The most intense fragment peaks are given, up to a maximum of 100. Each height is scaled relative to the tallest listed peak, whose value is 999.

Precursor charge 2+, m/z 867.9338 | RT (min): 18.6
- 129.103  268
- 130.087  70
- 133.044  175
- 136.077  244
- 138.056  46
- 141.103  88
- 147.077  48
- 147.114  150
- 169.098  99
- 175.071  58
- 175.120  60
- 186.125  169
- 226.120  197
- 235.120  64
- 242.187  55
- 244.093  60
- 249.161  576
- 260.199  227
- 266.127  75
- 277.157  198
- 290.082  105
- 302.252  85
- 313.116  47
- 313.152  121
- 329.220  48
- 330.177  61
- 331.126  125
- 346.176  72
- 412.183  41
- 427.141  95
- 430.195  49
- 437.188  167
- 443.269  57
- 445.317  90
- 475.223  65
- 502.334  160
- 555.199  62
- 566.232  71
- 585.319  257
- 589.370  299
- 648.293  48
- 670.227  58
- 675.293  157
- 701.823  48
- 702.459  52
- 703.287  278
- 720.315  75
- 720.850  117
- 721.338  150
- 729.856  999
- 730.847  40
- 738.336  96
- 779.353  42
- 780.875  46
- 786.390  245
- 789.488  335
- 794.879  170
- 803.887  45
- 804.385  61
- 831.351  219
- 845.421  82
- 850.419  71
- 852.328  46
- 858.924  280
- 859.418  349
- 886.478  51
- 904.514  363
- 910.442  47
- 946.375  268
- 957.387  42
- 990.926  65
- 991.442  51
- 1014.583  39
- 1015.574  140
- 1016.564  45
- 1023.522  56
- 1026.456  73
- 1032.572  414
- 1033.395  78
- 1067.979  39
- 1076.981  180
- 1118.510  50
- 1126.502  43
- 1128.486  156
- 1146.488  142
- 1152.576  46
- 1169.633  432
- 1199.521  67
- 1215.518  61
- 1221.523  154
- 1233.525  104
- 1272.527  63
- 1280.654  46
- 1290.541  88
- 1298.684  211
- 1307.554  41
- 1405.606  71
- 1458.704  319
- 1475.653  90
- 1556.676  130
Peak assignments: 147.11 -> y1, 260.20 -> y2, 445.32 -> y3, 502.33 -> y4, 589.37 -> y5, 702.46 -> y6, 789.49 -> y7, 904.51 -> y8, 1032.57 -> y9, 1169.63 -> y10, 585.32 -> y10 2+, 1298.68 -> y11, 1458.70 -> y12, 729.86 -> y12 2+, 786.39 -> y13 2+, 277.16 -> b2, 437.19 -> b3, 566.23 -> b4, 703.29 -> b5, 831.35 -> b6, 946.38 -> b7, 1033.40 -> b8, 1146.49 -> b9, 1233.53 -> b10, 1290.54 -> b11, 1475.65 -> b12, 738.34 -> b12 2+, 794.88 -> b13 2+, 129.10 -> y1-H2O, 130.09 -> y1-NH3, 242.19 -> y2-H2O, 1280.65 -> y11-H2O, 720.85 -> y12-H2O 2+, 721.34 -> y12-NH3 2+, 1128.49 -> b9-H2O, 1215.52 -> b10-H2O, 1272.53 -> b11-H2O, 249.16 -> a2, 675.29 -> a5, 858.92 -> p-H2O 2+, 859.42 -> p-NH3 2+, 244.09 -> internal-QD, 266.13 -> internal-HQ, 290.08 -> internal-C[Carbamidomethyl]E, 313.12 -> internal-QDS-H2O, 330.18 -> internal-SGK[Carbamidomethyl], 331.13 -> internal-QDS, 427.14 -> internal-C[Carbamidomethyl]EH, 555.20 -> internal-C[Carbamidomethyl]EHQ, 133.04 -> imm. C(cam), 136.08 -> imm. Y
Match: YIC[Carbamidomethyl]EHQDSISGK[Carbamidomethyl]LK (prob. 90%)
Elemental formula: C74H119N21O25S
Source protein: Albumin (ALB, P35747)
Location: 286-299
Observed mass: 1733.853 Da
Order not fixed by the main ion series: none

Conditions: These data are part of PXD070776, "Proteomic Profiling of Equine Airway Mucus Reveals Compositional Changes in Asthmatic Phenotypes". Taxonomy: Equus caballus. Recorded for this sample: material: airway mucus from bronchoalveolar lavage fluid; extract: Alcian Blue precipitated mucus pellet, FASP tryptic digest. Protein digestion was performed with trypsin. Mass spectrometer: Q Exactive HF. Fragmentation method: HCD.